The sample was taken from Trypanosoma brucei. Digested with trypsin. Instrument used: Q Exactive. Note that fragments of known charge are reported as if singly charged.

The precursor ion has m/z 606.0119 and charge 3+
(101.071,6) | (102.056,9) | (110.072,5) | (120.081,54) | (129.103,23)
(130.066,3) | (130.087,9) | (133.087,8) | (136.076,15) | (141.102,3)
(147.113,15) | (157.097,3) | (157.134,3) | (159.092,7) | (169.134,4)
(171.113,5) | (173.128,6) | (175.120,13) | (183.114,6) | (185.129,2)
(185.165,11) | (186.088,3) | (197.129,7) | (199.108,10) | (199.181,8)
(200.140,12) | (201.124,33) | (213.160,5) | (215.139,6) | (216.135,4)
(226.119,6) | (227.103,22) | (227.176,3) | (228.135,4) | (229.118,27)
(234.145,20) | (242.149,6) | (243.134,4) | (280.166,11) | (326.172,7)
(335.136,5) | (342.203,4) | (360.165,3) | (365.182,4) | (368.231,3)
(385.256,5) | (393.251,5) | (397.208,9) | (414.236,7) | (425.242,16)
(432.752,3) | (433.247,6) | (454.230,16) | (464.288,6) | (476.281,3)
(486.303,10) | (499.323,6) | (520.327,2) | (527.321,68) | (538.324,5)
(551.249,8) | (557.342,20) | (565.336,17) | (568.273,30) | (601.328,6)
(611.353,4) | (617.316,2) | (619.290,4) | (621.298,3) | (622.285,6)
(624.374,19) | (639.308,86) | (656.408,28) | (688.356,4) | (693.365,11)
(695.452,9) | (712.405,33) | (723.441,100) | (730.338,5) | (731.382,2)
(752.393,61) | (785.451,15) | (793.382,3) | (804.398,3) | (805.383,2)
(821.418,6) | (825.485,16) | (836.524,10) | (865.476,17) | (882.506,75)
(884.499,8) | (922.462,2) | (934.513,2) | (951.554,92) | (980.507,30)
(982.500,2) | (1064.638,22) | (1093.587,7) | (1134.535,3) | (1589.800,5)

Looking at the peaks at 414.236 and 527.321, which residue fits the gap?
That is a gap of 113.085, so it matches leucine or isoleucine (L/I) (residue mass 113.084).

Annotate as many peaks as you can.
147.113: y1 +K; 234.145: y2 +S; 397.208: y3 +Y; 199.108: y3²⁺; 454.230: y4 +G; 568.273: y5 +N; 639.308: y6 +A; 752.393: y7 +L; 865.476: y8 +L; 433.247: y8²⁺; 980.507: y9 +D; 1093.587: y10 +I; 414.236: b4; 527.321: b5 +L; 624.374: b6 +P; 723.441: b7 +V; 836.524: b8 +I; 951.554: b9 +D; 476.281: b9²⁺; 1064.638: b10 +L; 129.103: y1-H2O; 130.087: y1-NH3; 216.135: y2-H2O; 551.249: y5-NH3; 621.298: y6-H2O; 622.285: y6-NH3; 499.323: a5; 157.134: int(LA-CO); 169.134: int(PV-CO); 185.129: int(LA); 185.165: int(VL-CO); 186.088: int(AN); 197.129: int(PV); 199.181: int(LL-CO); 201.124: int(EV-CO); 213.160: int(VL); 227.176: int(LL); 229.118: int(EV); 335.136: int(NGY); 342.203: int(EVL); 425.242: int(PVID); 538.324: int(PVIDL); 102.056: imm(E); 136.076: imm(Y)

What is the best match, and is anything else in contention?
- KGEVLPVIDLLANGYSK [very high, 99%]

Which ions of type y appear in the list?
y1, y2, y3, y4, y5, y6, y7, y8, y9 and y10.

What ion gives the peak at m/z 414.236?
m/z 414.236 is due to b4, that is, the first 4 residues (KGEV), charge 1+.